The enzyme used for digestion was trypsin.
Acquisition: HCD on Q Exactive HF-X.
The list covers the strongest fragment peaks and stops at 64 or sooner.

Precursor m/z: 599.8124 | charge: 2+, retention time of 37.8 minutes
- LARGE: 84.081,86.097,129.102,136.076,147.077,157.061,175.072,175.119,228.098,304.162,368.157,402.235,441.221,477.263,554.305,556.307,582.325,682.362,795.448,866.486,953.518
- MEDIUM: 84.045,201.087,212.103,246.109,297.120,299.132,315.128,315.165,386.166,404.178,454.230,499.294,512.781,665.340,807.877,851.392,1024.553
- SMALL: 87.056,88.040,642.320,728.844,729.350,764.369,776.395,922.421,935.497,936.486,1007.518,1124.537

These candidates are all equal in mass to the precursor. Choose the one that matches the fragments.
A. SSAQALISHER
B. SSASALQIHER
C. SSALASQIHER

B, peptide SSASALQIHER. Counting the matched b and y ions gives 10 for A, 14 for B and 12 for C.

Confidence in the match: 99%
Annotated peaks: [(84.045, "immonium E-H2O"), (86.097, "immonium L/I"), (147.077, "a2"), (157.061, "b2-H2O"), (175.072, "b2"), (175.119, "y1"), (228.098, "b3-H2O"), (246.109, "b3"), (304.162, "y2"), (315.128, "b4-H2O"), (386.166, "b5-H2O"), (404.178, "b5"), (441.221, "y3"), (477.263, "y8²⁺"), (512.781, "y9²⁺"), (554.305, "y4"), (665.340, "y5-NH3"), (682.362, "y5"), (795.448, "y6"), (866.486, "y7"), (936.486, "y8-NH3"), (953.518, "y8"), (1024.553, "y9")]